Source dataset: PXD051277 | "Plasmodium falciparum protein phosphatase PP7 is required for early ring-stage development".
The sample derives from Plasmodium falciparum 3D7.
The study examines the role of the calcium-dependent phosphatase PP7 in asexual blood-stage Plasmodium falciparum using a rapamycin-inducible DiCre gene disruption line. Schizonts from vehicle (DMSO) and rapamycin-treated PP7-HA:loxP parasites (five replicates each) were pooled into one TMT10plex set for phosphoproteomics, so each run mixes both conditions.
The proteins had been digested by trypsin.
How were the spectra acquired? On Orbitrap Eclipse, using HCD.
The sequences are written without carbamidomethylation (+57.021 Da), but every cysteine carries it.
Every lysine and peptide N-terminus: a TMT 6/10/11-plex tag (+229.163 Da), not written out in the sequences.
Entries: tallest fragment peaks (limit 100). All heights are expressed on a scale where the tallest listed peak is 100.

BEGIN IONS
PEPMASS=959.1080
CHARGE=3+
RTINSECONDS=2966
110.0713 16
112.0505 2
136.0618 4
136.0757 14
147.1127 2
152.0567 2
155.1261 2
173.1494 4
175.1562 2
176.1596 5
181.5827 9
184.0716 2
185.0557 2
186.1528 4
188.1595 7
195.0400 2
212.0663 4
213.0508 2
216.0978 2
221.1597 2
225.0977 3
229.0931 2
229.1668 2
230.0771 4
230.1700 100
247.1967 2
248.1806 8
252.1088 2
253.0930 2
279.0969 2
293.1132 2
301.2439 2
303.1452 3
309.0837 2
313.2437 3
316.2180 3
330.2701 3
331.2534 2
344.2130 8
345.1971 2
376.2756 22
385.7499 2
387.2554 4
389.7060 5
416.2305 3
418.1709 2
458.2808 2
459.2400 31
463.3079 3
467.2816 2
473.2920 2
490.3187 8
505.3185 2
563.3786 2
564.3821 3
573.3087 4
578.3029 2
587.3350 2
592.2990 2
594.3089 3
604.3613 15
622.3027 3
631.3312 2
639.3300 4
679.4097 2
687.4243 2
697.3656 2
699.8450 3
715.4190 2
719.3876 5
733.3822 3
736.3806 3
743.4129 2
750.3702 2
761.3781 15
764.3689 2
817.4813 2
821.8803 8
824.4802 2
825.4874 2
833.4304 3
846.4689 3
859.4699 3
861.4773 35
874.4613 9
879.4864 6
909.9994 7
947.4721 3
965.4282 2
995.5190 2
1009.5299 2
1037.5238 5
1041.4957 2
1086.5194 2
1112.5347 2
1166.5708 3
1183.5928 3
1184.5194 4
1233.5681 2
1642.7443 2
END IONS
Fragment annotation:
* 136.0757 = Y immonium
* 230.1700 = cleaved tag
* 316.2180 = a1+
* 344.2130 = b1+
* 376.2756 = y1+
* 389.7060 = b4++
* 459.2400 = b2+
* 473.2920 = y2-NH3+
* 490.3187 = y2+
* 587.3350 = y3-NH3+
* 592.2990 = b7++
* 594.3089 = a3+
* 604.3613 = y3+
* 622.3027 = b3+
* 699.8450 = b9++
* 719.3876 = y4+
* 761.3781 = b4-NH3+
* 764.3689 = b10++
* 821.8803 = b11++
* 833.4304 = y5+
* 874.4613 = b5-NH3+
* 947.4721 = y6+
* 1037.5238 = b6-NH3+
* 1166.5708 = b7-NH3+
* 1183.5928 = b7+
* 1233.5681 = y9+
* 1642.7443 = b11+
Hits:
1) NDYRIYETNEDGNDNNDNNK, very high
Modifications: only the fixed ones | Theoretical neutral mass: 2874.3058 Da | Protein's organism: Plasmodium falciparum | Observed mass: 2874.302 Da | Order not shown by the fragments: I5-E7, T8-N9, G12-D14